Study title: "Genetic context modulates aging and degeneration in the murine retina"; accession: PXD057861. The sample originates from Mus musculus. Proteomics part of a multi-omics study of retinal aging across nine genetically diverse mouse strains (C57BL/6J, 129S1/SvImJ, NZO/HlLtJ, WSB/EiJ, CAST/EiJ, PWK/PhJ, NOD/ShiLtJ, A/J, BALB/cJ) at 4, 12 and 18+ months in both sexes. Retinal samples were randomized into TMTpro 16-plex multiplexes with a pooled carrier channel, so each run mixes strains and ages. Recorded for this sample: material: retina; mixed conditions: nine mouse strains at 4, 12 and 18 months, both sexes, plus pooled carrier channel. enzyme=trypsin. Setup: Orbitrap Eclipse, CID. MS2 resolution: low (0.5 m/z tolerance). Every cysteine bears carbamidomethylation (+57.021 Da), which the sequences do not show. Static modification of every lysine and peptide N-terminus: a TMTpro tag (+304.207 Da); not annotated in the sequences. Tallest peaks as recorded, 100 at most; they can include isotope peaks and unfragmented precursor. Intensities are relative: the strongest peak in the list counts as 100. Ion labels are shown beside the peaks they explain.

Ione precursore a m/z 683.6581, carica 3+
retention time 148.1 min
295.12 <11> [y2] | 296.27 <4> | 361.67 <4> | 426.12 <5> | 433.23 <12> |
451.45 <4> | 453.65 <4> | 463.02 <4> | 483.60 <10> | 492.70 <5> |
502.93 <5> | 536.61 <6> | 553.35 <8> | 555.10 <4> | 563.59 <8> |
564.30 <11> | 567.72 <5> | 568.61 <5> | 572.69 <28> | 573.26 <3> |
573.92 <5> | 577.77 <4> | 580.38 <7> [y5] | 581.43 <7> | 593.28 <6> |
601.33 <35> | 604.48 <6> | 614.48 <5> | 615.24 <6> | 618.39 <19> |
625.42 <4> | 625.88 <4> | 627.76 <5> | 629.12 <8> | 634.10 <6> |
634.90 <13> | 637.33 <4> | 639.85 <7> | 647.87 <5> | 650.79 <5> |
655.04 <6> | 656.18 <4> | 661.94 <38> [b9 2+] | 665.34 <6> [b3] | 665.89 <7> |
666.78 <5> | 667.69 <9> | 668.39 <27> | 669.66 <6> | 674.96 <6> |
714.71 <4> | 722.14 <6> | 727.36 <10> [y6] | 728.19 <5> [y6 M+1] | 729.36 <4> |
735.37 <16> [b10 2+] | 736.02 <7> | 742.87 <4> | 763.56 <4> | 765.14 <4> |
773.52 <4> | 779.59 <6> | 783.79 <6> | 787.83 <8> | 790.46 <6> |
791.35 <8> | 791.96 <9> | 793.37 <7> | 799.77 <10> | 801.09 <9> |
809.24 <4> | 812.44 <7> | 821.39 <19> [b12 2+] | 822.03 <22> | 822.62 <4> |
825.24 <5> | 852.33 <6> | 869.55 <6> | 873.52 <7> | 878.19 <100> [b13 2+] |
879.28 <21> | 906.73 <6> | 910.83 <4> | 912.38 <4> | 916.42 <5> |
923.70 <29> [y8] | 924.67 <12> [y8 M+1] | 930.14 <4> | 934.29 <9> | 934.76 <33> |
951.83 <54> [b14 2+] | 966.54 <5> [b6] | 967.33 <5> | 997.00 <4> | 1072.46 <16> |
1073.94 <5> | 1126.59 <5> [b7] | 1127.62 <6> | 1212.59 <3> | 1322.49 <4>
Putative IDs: {"FNVGEDCPVFDGLFE": "90%"}
Chemical formula: C87[13C]7H134N18[15N]2O29S
Calculated mass: 2047.9522 Da
Error: +0.1 ppm
Observed mass: 2047.952 Da
Specificity: one end was not made by the enzyme
Order not shown by the fragments: F1-V3, G4-D6, P8-V9, D11-G12